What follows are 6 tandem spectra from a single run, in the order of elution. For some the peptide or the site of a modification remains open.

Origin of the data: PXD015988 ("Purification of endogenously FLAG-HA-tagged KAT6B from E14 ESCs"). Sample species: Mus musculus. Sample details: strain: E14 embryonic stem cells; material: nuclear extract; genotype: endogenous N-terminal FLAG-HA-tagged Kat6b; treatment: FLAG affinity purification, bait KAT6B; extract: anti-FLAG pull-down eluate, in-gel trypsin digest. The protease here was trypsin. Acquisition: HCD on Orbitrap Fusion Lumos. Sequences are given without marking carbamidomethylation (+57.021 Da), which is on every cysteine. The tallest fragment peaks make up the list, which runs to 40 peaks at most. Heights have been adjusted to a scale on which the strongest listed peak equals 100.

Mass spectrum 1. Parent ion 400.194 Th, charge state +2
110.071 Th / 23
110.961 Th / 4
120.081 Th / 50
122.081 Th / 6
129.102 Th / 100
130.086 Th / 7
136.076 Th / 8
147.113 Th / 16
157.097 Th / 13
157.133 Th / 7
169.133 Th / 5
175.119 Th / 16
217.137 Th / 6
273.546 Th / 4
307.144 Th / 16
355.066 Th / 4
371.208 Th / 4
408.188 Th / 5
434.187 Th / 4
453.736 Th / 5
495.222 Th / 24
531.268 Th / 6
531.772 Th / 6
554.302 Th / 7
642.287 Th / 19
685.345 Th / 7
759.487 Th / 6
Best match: GVFSTCK at M+1
P(correct): 99%
Alternatives: none
Calculated monoisotopic mass: 797.3742 Da
From protein: N-alpha-acetyltransferase 25, NatB auxiliary subunit (Naa25, Q8BWZ3)
Protein positions: 814-820
Fragment assignments: imm. F at 120.081; a2+ at 129.102; y1-NH3+ at 130.086; y1+ at 147.113; b2+ at 157.097; y2+ at 307.144; y3+ at 408.188; y4+ at 495.222; y5+ at 642.287

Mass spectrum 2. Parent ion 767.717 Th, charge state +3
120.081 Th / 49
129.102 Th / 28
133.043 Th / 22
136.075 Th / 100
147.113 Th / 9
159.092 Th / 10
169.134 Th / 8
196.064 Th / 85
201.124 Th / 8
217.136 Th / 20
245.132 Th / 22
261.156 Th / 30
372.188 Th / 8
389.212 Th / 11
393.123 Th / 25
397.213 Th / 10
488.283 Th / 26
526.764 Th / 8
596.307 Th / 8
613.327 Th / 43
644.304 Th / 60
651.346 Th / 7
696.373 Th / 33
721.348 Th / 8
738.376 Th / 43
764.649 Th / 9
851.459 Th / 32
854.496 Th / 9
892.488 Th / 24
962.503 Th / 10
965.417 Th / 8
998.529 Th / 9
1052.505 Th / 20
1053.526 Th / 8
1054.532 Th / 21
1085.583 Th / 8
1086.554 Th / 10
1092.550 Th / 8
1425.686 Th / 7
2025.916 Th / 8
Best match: LSGSHLTPVCYSFISYVQNK at M+1
P(correct): 99%
Alternatives: none
Calculated monoisotopic mass: 2299.1307 Da
From protein: Fanconi anemia group I protein homolog (Fanci, Q8K368)
Protein positions: 1201-1220
Fragment assignments: imm. F at 120.081; y1-H2O+ at 129.102; imm. C(cam) at 133.043; imm. Y at 136.075; y1+ at 147.113; b2+ at 201.124; y2+ at 261.156; y3-NH3+ at 372.188; y3+ at 389.212; b8++ at 397.213; y4+ at 488.283; b10++ at 526.764; y5+ at 651.346; b7+ at 696.373; y6-NH3+ at 721.348; y6+ at 738.376; y7+ at 851.459; b9+ at 892.488; y8+ at 998.529; b10+ at 1052.505

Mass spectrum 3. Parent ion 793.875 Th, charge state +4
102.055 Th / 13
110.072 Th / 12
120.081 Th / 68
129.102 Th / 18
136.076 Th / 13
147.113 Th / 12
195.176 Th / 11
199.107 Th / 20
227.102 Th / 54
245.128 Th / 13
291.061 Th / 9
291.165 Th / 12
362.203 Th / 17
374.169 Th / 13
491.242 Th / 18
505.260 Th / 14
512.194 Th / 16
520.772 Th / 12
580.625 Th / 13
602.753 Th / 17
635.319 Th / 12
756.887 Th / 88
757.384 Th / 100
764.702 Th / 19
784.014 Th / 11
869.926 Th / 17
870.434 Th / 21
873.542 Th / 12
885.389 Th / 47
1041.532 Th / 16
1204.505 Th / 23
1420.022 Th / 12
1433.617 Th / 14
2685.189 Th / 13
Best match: CVDHPYLFDGVEPEPFEVGEHLIEASGK at M+2
P(correct): 90%
Alternatives: none
Calculated monoisotopic mass: 3169.4703 Da
From protein: Chromodomain-helicase-DNA-binding protein 1-like (Chd1l, Q9CXF7)
Protein positions: 315-342
Fragment assignments: imm. E at 102.055; imm. H at 110.072; imm. F at 120.081; y1-H2O+ at 129.102; imm. Y at 136.076; y1+ at 147.113; int EP-CO at 199.107; int EP at 227.102; int PF at 245.128; y3+ at 291.165; y4+ at 362.203; int EPF at 374.169; y5+ at 491.242; b4+ at 512.194; y10++ at 520.772; b10++ at 602.753; y14++ at 756.887; y14++ iso1 at 757.384; y16++ at 869.926; y16++ iso1 at 870.434; b7+ at 885.389; b10+ at 1204.505

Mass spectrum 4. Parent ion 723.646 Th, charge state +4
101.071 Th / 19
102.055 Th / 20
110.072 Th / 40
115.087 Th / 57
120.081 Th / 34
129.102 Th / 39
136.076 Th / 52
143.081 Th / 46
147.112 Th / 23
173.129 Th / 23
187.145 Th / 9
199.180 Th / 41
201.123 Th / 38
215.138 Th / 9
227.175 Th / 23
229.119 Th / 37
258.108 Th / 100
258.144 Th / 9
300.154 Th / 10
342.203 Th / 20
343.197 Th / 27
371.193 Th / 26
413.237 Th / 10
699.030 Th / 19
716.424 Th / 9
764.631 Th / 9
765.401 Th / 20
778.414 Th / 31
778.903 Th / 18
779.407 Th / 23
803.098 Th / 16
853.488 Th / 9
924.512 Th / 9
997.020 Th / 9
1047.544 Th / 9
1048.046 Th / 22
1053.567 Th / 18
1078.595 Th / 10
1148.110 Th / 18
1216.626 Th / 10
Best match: AADLLLTVTADHNLLLYEAHSLQLQK at M+1
P(correct): 80%
Alternatives: AADLLLTVTADHN(deam)LLLYEAHSLQLQK [10%]
From protein: Transducin beta-like protein 3 (Tbl3, Q8C4J7)
Protein positions: 303-328
Fragment assignments for the first candidate: imm. Q at 101.071; imm. E at 102.055; imm. H at 110.072; a2+ at 115.087; y1-H2O+ at 129.102; imm. Y at 136.076; b2+ at 143.081; y1+ at 147.112; int TV-CO at 173.129; int LT-CO at 187.145; int LL-CO at 199.180; int TV at 201.123; int LT at 215.138; int LL at 227.175; int DL at 229.119; b3+ at 258.108; y2-NH3+ at 258.144; int ADL at 300.154; int DLL at 342.203; a4+ at 343.197; b4+ at 371.193; int ADLL at 413.237; y6+ at 716.424; y20+++ at 765.401; y21+++ at 803.098; y7+ at 853.488; y8+ at 924.512; y17++ at 997.020; y18++ at 1047.544; y18++ iso1 at 1048.046; y9+ at 1053.567; y10+ at 1216.626

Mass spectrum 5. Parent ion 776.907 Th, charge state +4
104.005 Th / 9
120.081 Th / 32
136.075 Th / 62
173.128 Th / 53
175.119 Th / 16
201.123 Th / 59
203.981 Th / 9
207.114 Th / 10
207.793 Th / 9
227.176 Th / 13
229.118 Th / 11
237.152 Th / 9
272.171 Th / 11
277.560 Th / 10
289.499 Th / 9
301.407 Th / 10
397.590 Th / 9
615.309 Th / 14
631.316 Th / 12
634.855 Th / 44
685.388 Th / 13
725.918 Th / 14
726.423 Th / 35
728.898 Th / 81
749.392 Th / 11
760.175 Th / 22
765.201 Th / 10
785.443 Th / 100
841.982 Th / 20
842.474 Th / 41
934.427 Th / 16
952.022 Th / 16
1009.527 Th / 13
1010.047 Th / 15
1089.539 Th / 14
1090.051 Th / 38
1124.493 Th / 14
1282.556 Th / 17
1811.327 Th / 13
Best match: SILDLAELACDGYLLSTPQRPPLYLER at M+1
P(correct): 90%
Alternatives: none
Calculated monoisotopic mass: 3102.6060 Da
From protein: Separin (Espl1, P60330)
Protein positions: 73-99
Fragment assignments: imm. Y at 136.075; a2+ at 173.128; y1+ at 175.119; b2+ at 201.123; int IL at 227.176; int LD at 229.118; y10++ at 634.855; y11++ at 685.388; y12++ at 728.898; y13++ at 785.443; y14++ at 841.982; y16++ at 952.022; y17++ at 1009.527; y18++ at 1089.539

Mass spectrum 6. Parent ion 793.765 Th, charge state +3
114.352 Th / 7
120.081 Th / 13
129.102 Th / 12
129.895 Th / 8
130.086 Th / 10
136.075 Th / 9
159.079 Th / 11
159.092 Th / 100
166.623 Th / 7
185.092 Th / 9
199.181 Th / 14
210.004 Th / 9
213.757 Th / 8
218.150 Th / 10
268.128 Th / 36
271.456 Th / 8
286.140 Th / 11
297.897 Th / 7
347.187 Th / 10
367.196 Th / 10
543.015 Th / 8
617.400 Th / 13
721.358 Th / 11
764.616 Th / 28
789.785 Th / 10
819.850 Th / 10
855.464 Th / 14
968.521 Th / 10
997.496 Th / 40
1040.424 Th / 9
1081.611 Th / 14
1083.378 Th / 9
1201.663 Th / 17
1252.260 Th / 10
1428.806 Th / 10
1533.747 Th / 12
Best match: LLDDKAQALLWLYICTLEAK at M+2
P(correct): 90%
Alternatives: none
Calculated monoisotopic mass: 2376.2763 Da
From protein: Separin (Espl1, P60330)
Protein positions: 668-687
Fragment assignments: y1-H2O+ at 129.102; y1-NH3+ at 130.086; imm. Y at 136.075; imm. W at 159.092; a2+ at 199.181; y2+ at 218.150; y3+ at 347.187; y6+ at 721.358; b8+ at 855.464; y8+ at 997.496; b10+ at 1081.611